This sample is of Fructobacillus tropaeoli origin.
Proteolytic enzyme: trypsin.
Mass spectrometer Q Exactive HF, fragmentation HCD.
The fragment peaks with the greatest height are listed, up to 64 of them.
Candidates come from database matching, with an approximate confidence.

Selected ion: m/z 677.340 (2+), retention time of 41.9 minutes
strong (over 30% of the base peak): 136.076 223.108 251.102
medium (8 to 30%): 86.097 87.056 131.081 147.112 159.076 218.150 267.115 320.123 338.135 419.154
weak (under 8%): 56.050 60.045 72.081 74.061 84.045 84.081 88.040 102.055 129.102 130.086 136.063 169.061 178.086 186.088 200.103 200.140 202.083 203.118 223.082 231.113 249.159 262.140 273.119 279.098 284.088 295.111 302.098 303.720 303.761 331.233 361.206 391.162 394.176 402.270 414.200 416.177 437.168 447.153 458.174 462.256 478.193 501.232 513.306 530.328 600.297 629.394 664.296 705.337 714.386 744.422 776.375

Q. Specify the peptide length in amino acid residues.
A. It contains 13 residues.

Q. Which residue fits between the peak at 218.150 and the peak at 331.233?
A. The gap is 113.083, which matches leucine or isoleucine (L/I), residue mass 113.084.

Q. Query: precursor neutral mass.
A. M = (m/z − 1.00728) × 2 = 1352.665 Da.

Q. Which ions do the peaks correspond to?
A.
ion	m/z
y1	147.112
y2	218.150
y3	331.233
y4	402.270
y5	530.328
y6	629.394
y7	744.422
b2	251.102
b3	338.135
y1-H2O	129.102
y1-NH3	130.086
y2-H2O	200.140
y5-NH3	513.306
b3-H2O	320.123
b4-H2O	391.162
a1	60.045
a2	223.108
SA-CO internal	131.081
SA internal	159.076
AN internal	186.088
QA internal	200.103
NS internal	202.083
SAN internal	273.119
DVQA internal	414.200
NSDV internal	416.177
immonium V	72.081
immonium Q-NH3	84.045
immonium K-NH3	84.081
immonium L/I	86.097
immonium N	87.056
immonium D	88.040
immonium Y	136.076

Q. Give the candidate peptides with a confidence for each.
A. SYSANSDVQALAK [0.90]
Further peaks fit a co-eluting peptide: EGDYLANETVDK (2+, m/z 677.31): y2 262.140, b3 302.098, y3 361.206, y4 462.256, y6 705.337, y7 776.375